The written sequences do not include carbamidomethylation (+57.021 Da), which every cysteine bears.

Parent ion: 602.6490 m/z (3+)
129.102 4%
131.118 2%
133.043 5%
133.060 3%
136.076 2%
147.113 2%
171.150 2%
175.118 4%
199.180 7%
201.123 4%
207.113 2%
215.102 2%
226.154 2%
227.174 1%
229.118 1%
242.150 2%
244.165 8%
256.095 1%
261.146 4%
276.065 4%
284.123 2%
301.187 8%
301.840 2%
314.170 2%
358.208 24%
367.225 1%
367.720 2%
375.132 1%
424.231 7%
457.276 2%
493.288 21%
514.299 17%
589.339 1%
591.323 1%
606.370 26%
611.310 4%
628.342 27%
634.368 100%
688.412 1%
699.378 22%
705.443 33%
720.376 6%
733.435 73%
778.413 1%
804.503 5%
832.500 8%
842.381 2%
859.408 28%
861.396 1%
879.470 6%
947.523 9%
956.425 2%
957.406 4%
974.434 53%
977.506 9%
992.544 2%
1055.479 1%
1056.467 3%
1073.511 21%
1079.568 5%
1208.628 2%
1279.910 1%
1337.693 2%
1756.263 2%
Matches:
1. RIN(-nh3)GPLVVDCANGVGGPK (likely)
Precursor neutral mass: 1804.925 Da
Annotation: {"y1-H2O": 129.102, "imm(C(cam))": 133.043, "y1": 147.113, "int(VD)": 215.102, "y2-H2O": 226.154, "y2": 244.165, "b5++": 261.146, "int(DC)": 276.065, "y3": 301.187, "int(VVD)": 314.170, "y4": 358.208, "b7++": 367.225, "int(VDC)": 375.132, "b4": 424.231, "y5": 457.276, "y6": 514.299, "a6": 606.370, "y7-NH3": 611.310, "y7": 628.342, "b6": 634.368, "y8": 699.378, "a7": 705.443, "y15++": 720.376, "b7": 733.435, "a8": 804.503, "b8": 832.500, "y9-NH3": 842.381, "y9": 859.408, "b9": 947.523, "y10-H2O": 956.425, "y10-NH3": 957.406, "y10": 974.434, "y11-NH3": 1056.467, "y11": 1073.511}

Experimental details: Organism(s): Sordaria macrospora. Sample conditions: strain: R19027 (wild type); genotype: wild type; genome: PRJNA391581; material: mycelium; time: 7 days; medium: BMM liquid medium; method: trypsin digestion, pH 8. The peptides come from proteins digested with trypsin.